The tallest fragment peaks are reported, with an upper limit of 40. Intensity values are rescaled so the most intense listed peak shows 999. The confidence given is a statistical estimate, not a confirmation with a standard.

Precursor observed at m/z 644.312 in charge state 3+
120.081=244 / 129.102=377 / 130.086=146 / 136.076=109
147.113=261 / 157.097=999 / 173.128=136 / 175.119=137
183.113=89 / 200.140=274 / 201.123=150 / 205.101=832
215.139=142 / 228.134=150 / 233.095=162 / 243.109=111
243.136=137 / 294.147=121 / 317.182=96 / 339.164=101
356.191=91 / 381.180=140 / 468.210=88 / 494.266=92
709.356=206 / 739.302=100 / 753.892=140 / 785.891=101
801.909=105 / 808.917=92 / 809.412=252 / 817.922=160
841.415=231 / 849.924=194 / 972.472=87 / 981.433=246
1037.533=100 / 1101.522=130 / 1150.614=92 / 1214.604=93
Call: TMQNLEIELQSQLSM(ox)K with a sodium ion in place of a proton (+21.982 Da) (unlocalised)
How sure: highly likely
Protein: Keratin, type I cytoskeletal 14 (KRT14, P02533)
Residues: 337-352
Taxon: Homo sapiens
Measured neutral mass: 1929.914 Da
Labelled peaks:
m/z 205.101: a2+
m/z 129.102: y1-H2O+
m/z 147.113: y1+
m/z 981.433: b8+
m/z 841.415: y14-NH3++
m/z 709.356: y6+
m/z 849.924: y14++
m/z 233.095: b2+
m/z 817.922: y14-CH4SO++
m/z 130.086: y1-NH3+
m/z 753.892: y13-CH4SO++
m/z 381.180: y3+
m/z 1101.522: y9+
m/z 294.147: y2+
m/z 785.891: y13++
m/z 317.182: y3-CH4SO+
m/z 1214.604: y10+
m/z 494.266: y4+
m/z 1150.614: y10-CH4SO+
m/z 356.191: internal-QNL

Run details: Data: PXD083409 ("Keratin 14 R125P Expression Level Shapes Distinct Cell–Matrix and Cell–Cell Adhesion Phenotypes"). The sample material stems from Homo sapiens. Conditions of this sample: material: integrin adhesion complexes from keratinocytes; time: 72 h culture; extract: DTBP-crosslinked integrin adhesion complex isolation, in-gel trypsin digestion. The digest was prepared with trypsin. Measurements were performed with Q Exactive HF as the instrument.